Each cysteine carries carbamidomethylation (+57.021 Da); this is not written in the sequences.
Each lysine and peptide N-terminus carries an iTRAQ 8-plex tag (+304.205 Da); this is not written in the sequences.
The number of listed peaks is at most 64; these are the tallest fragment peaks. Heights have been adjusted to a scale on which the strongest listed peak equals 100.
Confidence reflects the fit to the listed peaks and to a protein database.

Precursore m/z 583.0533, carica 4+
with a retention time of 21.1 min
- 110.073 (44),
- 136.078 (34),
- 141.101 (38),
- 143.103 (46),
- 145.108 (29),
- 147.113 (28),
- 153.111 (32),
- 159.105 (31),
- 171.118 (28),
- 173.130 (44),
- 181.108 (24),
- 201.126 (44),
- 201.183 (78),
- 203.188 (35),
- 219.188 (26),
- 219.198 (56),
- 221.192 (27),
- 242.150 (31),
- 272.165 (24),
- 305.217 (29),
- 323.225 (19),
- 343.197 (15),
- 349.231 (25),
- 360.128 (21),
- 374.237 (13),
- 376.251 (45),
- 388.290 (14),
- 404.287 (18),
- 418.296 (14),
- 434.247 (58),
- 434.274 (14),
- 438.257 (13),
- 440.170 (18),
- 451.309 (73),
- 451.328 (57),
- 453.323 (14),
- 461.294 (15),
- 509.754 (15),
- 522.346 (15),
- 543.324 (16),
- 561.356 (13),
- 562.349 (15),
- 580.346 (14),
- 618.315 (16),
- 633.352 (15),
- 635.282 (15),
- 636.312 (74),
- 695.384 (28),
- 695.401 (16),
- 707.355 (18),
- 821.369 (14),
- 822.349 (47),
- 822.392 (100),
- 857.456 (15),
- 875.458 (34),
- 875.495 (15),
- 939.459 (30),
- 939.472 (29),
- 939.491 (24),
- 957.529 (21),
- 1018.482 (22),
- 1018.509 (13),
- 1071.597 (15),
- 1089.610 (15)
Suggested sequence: ESDADITVAALPM[+15.9949]DEK
Certainty: good
Modifications: oxidation on M13
Chemical formula: C85[13C]14H165N23[15N]2O36S
Monoisotopic mass: 2328.1980 Da
Error: -6.0 ppm
Explained intensity: 19%
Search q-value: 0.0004
Interpreted peaks: 434.25 [b1] | 562.35 [y2-H2O] | 618.32 [b3-H2O] | 636.31 [b3] | 695.38 [y3] | 707.36 [b4] | 822.39 [b5] | 939.47 [y5] | 1018.51 [b7-H2O]

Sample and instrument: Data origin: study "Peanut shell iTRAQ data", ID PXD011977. Origin (species): Arachis hypogaea. The sample: run type: fraction series; material: shell; extract: high-pH reversed-phase peptide fraction; itraq channels: mixed treatment conditions. The proteins had been digested by trypsin. Spectrometer: TripleTOF 5600.